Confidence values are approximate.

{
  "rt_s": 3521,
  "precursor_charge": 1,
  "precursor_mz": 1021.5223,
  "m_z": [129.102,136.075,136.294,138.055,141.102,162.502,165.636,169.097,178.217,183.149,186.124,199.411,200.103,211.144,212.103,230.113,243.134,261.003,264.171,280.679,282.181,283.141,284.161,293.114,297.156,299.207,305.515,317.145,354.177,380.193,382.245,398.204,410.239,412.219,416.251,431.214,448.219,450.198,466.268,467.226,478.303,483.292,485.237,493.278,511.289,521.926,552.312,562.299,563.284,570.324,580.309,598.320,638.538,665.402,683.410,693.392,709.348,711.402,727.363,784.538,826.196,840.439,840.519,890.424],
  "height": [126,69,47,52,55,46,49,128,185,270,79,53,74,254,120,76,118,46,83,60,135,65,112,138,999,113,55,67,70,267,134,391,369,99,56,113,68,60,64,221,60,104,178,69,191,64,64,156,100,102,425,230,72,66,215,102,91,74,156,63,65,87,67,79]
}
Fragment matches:
imm. Y	136.08
a2	183.15
b2	211.14
b3	282.18
y2-H2O	293.11
int(PAQ)	297.16
int(QTS)	317.15
a4	382.25
int(PAQT)	398.20
b4	410.24
int(TSLE)	431.21
a5	483.29
int(PAQTS)	485.24
b5-H2O	493.28
b5	511.29
a6	570.32
b6-H2O	580.31
b6	598.32
a7	683.41
b7-H2O	693.39
b7	711.40
b8	840.44
y8-H2O	890.42
Candidate peptides:
* LPAQTSLEY (confident)
PTMs: none
Precursor error: +2.2 ppm
Share of listed intensity explained: 57%
Backbone bonds with an ion: 7 of 8
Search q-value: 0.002
Organism: Homo sapiens
Measured neutral mass: 1020.515 Da
Order taken from the database: L1-P2

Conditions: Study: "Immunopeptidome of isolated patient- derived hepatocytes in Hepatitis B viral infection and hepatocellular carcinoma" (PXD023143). Material from Homo sapiens was analysed. Conditions of this sample: extract: HLA-I bound peptides (immunoprecipitation). Digestion enzyme: none used. Mass spectrometer: Orbitrap Fusion Lumos. Fragmentation method: HCD.